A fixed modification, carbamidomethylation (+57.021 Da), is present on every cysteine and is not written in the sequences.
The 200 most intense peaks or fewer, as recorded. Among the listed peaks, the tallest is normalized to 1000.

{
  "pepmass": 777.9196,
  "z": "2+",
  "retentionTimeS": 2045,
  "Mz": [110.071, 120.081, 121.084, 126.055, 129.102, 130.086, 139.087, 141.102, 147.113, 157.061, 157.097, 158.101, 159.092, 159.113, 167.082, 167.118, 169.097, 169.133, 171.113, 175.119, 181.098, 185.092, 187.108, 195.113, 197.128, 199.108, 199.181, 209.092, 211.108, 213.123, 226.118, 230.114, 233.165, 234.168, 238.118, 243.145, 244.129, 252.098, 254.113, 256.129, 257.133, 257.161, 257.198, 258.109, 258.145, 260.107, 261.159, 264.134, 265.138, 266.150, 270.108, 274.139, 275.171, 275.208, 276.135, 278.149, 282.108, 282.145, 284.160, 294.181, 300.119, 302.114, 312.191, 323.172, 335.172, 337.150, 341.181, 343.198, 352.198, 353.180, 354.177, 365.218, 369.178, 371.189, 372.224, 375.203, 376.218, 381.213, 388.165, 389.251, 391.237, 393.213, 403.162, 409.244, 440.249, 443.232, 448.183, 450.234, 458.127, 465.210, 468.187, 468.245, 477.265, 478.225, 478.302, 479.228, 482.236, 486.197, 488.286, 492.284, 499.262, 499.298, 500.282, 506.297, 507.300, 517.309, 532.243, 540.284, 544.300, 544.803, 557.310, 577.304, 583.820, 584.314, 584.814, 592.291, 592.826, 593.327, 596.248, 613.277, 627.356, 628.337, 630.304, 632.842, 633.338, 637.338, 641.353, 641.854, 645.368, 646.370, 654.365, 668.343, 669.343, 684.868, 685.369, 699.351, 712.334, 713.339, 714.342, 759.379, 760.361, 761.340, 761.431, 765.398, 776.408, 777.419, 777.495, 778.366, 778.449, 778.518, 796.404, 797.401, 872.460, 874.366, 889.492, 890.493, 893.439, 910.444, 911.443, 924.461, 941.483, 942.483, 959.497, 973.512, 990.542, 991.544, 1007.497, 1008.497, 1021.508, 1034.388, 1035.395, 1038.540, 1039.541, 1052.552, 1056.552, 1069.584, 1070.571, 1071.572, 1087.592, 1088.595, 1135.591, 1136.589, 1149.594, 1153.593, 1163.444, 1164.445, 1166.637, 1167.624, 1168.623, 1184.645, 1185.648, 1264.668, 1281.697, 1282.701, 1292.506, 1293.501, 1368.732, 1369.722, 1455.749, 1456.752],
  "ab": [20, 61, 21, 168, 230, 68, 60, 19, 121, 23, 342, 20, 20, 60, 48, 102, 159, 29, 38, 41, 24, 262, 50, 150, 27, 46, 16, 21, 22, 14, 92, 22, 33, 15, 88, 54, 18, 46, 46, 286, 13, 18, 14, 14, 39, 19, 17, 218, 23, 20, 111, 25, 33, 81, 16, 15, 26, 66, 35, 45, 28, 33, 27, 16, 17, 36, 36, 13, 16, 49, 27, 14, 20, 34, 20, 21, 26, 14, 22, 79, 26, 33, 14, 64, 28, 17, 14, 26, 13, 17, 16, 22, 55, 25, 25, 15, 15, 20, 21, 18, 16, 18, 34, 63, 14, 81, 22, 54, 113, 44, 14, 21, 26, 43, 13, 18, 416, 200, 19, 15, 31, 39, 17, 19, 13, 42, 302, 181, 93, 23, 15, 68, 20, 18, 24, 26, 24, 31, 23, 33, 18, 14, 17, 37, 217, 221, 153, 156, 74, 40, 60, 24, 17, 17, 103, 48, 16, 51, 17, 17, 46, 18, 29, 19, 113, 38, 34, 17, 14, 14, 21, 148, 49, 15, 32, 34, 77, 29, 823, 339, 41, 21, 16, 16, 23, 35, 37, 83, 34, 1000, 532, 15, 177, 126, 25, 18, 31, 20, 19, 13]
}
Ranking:
1) VSSPPPTIMQQNKK [near certain, 99%]
Modifications: none
Calculated monoisotopic mass: 1553.8236 Da
Error: +0.7 ppm
Explained intensity: 69%
Source protein: Tensin-1 (TNS1, Q9HBL0)
Neutral mass: 1553.825 Da
Residues whose order the peaks leave open: I8-M9
Annotated peaks:
129.102 y1-18
130.086 y1-17
147.113 y1
157.097 int(SP-28)
158.101 int(SP-28) iso1
159.113 a2
167.082 int(SP-18)
167.118 int(PP-28)
169.097 b2-18
171.113 int(PT-28)
181.098 int(PT-18)
185.092 int(SP)
187.108 b2
195.113 int(PP)
199.108 int(PT)
243.145 int(NK)
256.129 b3-18
257.133 b3-18 iso1
257.198 y2-18
260.107 int(MQ)
264.134 int(SPP-18)
265.138 int(SPP-18) iso1
274.139 b3
275.208 y2
282.145 int(SPP)
294.181 int(PTI-18)
312.191 int(PTI)
343.198 a4
353.180 b4-18
369.178 int(SSPP)
371.189 b4
372.224 y3-17
388.165 int(MQQ)
389.251 y3
393.213 int(PPPT)
409.244 int(PPTI)
440.249 a5
443.232 int(PTIM)
450.234 b5-18
468.245 b5
499.262 int(QQNK)
499.298 y4-18
500.282 y4-17
506.297 int(PPPTI)
507.300 int(PPPTI) iso1
517.309 y4
540.284 int(PPTIM)
544.300 y9^2
544.803 y9^2 iso1
583.820 y10-18^2
584.314 y10-17^2
584.814 y10-17^2 iso1
592.826 y10^2
593.327 y10^2 iso1
628.337 y5-17
632.842 y11-17^2
633.338 y11-17^2 iso1
637.338 int(PPPTIM)
641.353 y11^2
641.854 y11^2 iso1
645.368 y5
646.370 y5 iso1
668.343 int(PPTIMQ)
669.343 int(PPTIMQ) iso1
684.868 y12^2
685.369 y12^2 iso1
699.351 int(PTIMQQ)
759.379 y6-17
872.460 y7-17
889.492 y7
890.493 y7 iso1
973.512 y8-17
990.542 y8
991.544 y8 iso1
1021.508 b10-17
1069.584 y9-18
1070.571 y9-17
1071.572 y9-17 iso1
1087.592 y9
1088.595 y9 iso1
1166.637 y10-18
1167.624 y10-17
1168.623 y10-17 iso1
1184.645 y10
1185.648 y10 iso1
1264.668 y11-17
1281.697 y11
1282.701 y11 iso1
1368.732 y12
1455.749 y13
1456.752 y13 iso1

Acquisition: organism=Homo sapiens. Conditions of this sample: clinical group: histologically normal; time: adult; material: rectum; extract: basic reversed-phase peptide fractionation; method: basic reversed-phase fractionation, LTQ Orbitrap Elite; fraction: 04. The protease here was trypsin. Method used for fragmentation: HCD.